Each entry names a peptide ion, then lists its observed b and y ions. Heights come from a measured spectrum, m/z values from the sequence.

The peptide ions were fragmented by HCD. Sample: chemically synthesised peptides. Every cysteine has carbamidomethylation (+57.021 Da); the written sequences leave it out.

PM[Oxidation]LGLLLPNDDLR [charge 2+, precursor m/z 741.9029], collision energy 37
productMz:175.119, relInt:18.0, assignment:y1 | productMz:245.095, relInt:95.0, assignment:b2 | productMz:288.203, relInt:100.0, assignment:y2 | productMz:358.180, relInt:21.0, assignment:b3 | productMz:365.180, relInt:1.0, assignment:y6^2 | productMz:403.230, relInt:27.0, assignment:y3 | productMz:415.201, relInt:22.0, assignment:b4 | productMz:518.257, relInt:4.0, assignment:y4 |
productMz:528.285, relInt:15.0, assignment:b5 | productMz:632.300, relInt:3.0, assignment:y5 | productMz:641.369, relInt:8.0, assignment:b6 | productMz:729.353, relInt:97.0, assignment:y6 | productMz:754.453, relInt:1.0, assignment:b7 | productMz:842.437, relInt:51.0, assignment:y7 | productMz:955.521, relInt:55.0, assignment:y8 | productMz:1068.605, relInt:18.0, assignment:y9 |
productMz:1125.626, relInt:51.0, assignment:y10 | productMz:1238.710, relInt:48.0, assignment:y11 | productMz:1385.746, relInt:1.0, assignment:y12

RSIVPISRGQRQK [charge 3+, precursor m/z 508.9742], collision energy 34
productMz:456.293, relInt:100.0, assignment:b4 | productMz:684.907, relInt:66.7, assignment:y12^2

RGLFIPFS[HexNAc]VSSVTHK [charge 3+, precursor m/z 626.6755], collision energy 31
productMz:147.113, relInt:7.0, assignment:y1 | productMz:284.172, relInt:20.0, assignment:y2 | productMz:342.713, relInt:19.0, assignment:b6^2 | productMz:385.219, relInt:21.0, assignment:y3 | productMz:474.282, relInt:20.0, assignment:b4 | productMz:484.288, relInt:5.0, assignment:y4 | productMz:571.320, relInt:23.0, assignment:y5 | productMz:587.366, relInt:100.0, assignment:b5 |
productMz:658.352, relInt:43.0, assignment:y6 | productMz:757.420, relInt:14.0, assignment:y7 | productMz:831.488, relInt:13.0, assignment:b7

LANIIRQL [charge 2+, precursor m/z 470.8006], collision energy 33
productMz:132.102, relInt:4.0, assignment:y1 | productMz:185.128, relInt:35.0, assignment:b2 | productMz:260.160, relInt:3.0, assignment:y2 | productMz:299.171, relInt:31.0, assignment:b3 | productMz:341.224, relInt:2.0, assignment:b6^2 | productMz:412.255, relInt:4.0, assignment:b4 | productMz:416.262, relInt:31.0, assignment:y3 | productMz:529.346, relInt:83.0, assignment:y4 |
productMz:642.430, relInt:33.0, assignment:y5 | productMz:681.441, relInt:3.0, assignment:b6 | productMz:756.473, relInt:100.0, assignment:y6 | productMz:809.499, relInt:1.0, assignment:b7 | productMz:827.510, relInt:49.0, assignment:y7

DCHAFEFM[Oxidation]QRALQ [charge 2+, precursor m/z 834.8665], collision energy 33
productMz:147.076, relInt:19.0, assignment:y1 | productMz:260.160, relInt:5.0, assignment:y2 | productMz:276.065, relInt:6.0, assignment:b2 | productMz:413.124, relInt:100.0, assignment:b3 | productMz:484.161, relInt:61.0, assignment:b4 | productMz:487.299, relInt:10.0, assignment:y4 | productMz:615.357, relInt:11.0, assignment:y5 | productMz:631.229, relInt:16.0, assignment:b5 |
productMz:669.771, relInt:4.0, assignment:b10^2 | productMz:697.338, relInt:14.0, assignment:y11^2 | productMz:705.290, relInt:7.0, assignment:b11^2 | productMz:760.272, relInt:10.0, assignment:b6 | productMz:761.832, relInt:4.0, assignment:b12^2 | productMz:762.393, relInt:8.0, assignment:y6 | productMz:777.353, relInt:4.0, assignment:y12^2 | productMz:907.340, relInt:3.0, assignment:b7 |
productMz:909.461, relInt:12.0, assignment:y7 | productMz:1038.504, relInt:11.0, assignment:y8 | productMz:1054.376, relInt:1.0, assignment:b8 | productMz:1185.572, relInt:18.0, assignment:y9 | productMz:1256.609, relInt:12.0, assignment:y10

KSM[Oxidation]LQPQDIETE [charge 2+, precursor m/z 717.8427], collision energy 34
productMz:148.060, relInt:64.0, assignment:y1 | productMz:249.108, relInt:100.0, assignment:y2 | productMz:363.170, relInt:7.0, assignment:b3 | productMz:378.151, relInt:6.0, assignment:y3 | productMz:415.215, relInt:2.0, assignment:b7^2 | productMz:472.729, relInt:8.0, assignment:b8^2 | productMz:476.254, relInt:11.0, assignment:b4 | productMz:491.235, relInt:2.0, assignment:y4 |
productMz:529.271, relInt:2.0, assignment:b9^2 | productMz:604.312, relInt:73.0, assignment:b5 | productMz:644.316, relInt:1.0, assignment:b11^2 | productMz:701.365, relInt:4.0, assignment:b6 | productMz:829.424, relInt:11.0, assignment:b7 | productMz:831.373, relInt:16.0, assignment:y7 | productMz:944.451, relInt:55.0, assignment:b8 | productMz:1057.535, relInt:14.0, assignment:b9 |
productMz:1186.577, relInt:14.0, assignment:b10

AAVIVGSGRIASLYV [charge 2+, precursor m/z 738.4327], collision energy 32
productMz:118.086, relInt:2.0, assignment:y1 | productMz:143.081, relInt:11.0, assignment:b2 | productMz:242.150, relInt:100.0, assignment:b3 | productMz:281.150, relInt:47.0, assignment:y2 | productMz:355.234, relInt:47.0, assignment:b4 | productMz:394.234, relInt:1.0, assignment:y3 | productMz:406.243, relInt:3.0, assignment:b9^2 | productMz:454.302, relInt:10.0, assignment:b5 |
productMz:462.785, relInt:2.0, assignment:b10^2 | productMz:498.303, relInt:2.0, assignment:b11^2 | productMz:511.324, relInt:2.0, assignment:b6 | productMz:541.819, relInt:2.0, assignment:b12^2 | productMz:598.356, relInt:2.0, assignment:b7 | productMz:811.478, relInt:5.0, assignment:b9 | productMz:821.488, relInt:1.0, assignment:y7 | productMz:878.509, relInt:10.0, assignment:y8 |
productMz:924.562, relInt:4.0, assignment:b10 | productMz:965.541, relInt:14.0, assignment:y9 | productMz:995.600, relInt:13.0, assignment:b11 | productMz:1022.563, relInt:89.0, assignment:y10 | productMz:1082.632, relInt:19.0, assignment:b12 | productMz:1121.631, relInt:60.0, assignment:y11 | productMz:1195.716, relInt:36.0, assignment:b13 | productMz:1234.715, relInt:18.0, assignment:y12 |
productMz:1333.784, relInt:1.0, assignment:y13 | productMz:1358.779, relInt:2.0, assignment:b14